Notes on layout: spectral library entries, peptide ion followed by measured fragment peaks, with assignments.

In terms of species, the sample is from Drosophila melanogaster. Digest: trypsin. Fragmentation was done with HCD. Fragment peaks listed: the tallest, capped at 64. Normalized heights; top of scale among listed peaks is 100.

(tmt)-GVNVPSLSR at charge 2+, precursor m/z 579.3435
110.07, 18; 112.09, 16 "imm(R-17)"; 113.07, 4; 115.09, 8
116.07, 13; 120.08, 7; 136.08, 9; 157.10, 11 "internal PS-28"
158.09, 24 "y1-17"; 167.08, 14 "internal PS-18"; 173.13, 6 "internal SL-28"; 175.12, 61 "y1"
176.16, 4; 185.09, 19 "internal PS"; 186.12, 7 "internal VN-28"; 186.15, 8
188.16, 9; 201.12, 8 "internal SL"; 202.12, 5; 214.12, 12 "internal VN"
227.11, 4; 230.17, 51 "whole tag"; 245.12, 19 "y2-17"; 248.18, 7
259.20, 7 "a1"; 262.15, 9 "y2"; 271.14, 6; 280.17, 12 "y5(2+)"
287.19, 24 "b1"; 298.18, 9 "internal PSL"; 325.15, 4; 328.16, 4
358.21, 7 "y3-17"; 358.27, 18 "a2"; 367.20, 6; 375.24, 5 "y3"
385.21, 7 "internal PSLS"; 386.26, 24 "b2"; 430.29, 12; 464.25, 10
472.31, 13 "a3"; 499.29, 6; 500.30, 100 "b3"; 541.31, 5 "y5-18"
542.29, 25 "y5-17"; 559.32, 31 "y5"; 570.34, 8 "parent-18(2+)"; 571.38, 43 "a4"
599.37, 71 "b4"; 658.39, 9 "y6"; 696.42, 4 "b5"; 755.41, 7 "y7-17"
755.46, 8 "a6"; 765.45, 12 "b6-18"; 772.43, 12 "y7"; 783.46, 21 "b6"
868.55, 4; 871.50, 6 "y8"; 928.52, 13; 981.55, 5
982.54, 8; 985.55, 8; 999.56, 39; 1002.57, 41
Match confidence: firm

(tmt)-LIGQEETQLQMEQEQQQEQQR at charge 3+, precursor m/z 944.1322
101.07, 23 "imm(Q)"; 102.06, 18 "imm(E)"; 106.12, 9; 110.07, 100
120.08, 10; 138.61, 10; 156.08, 72; 158.09, 10 "y1-17"
160.76, 12; 167.08, 13; 175.12, 28 "y1"; 186.09, 11
188.66, 9; 195.08, 17; 212.10, 15; 213.09, 16
221.10, 10; 226.12, 23; 230.11, 20; 230.17, 63 "whole tag"
235.12, 58; 239.11, 17; 240.10, 57; 241.08, 24
253.13, 26; 257.13, 10; 258.11, 16; 303.18, 10 "y2"
309.16, 12; 315.26, 11 "a1"; 331.22, 24; 343.25, 52 "b1"
351.13, 15; 364.16, 9; 368.16, 18 "internal QEQ-18"; 369.14, 13
386.17, 16 "internal QEQ"; 389.15, 10 "internal QME"; 431.24, 16 "y3"; 444.30, 21
456.34, 42 "b2"; 513.36, 22 "b3"; 530.39, 12; 543.37, 27
560.28, 17 "y4"; 624.27, 10; 641.42, 47 "b4"; 642.44, 11
742.47, 15 "a5"; 757.47, 28; 770.46, 36 "b5"; 871.51, 29 "a6"
899.51, 31 "b6"; 1000.55, 9 "b7"; 1100.61, 14 "a8"; 1122.80, 10
1128.61, 10 "b8"; 1129.61, 16; 2046.43, 11; 2313.90, 12
2314.18, 20; 2507.26, 10; 2644.03, 9; 2909.70, 9
Match confidence: firm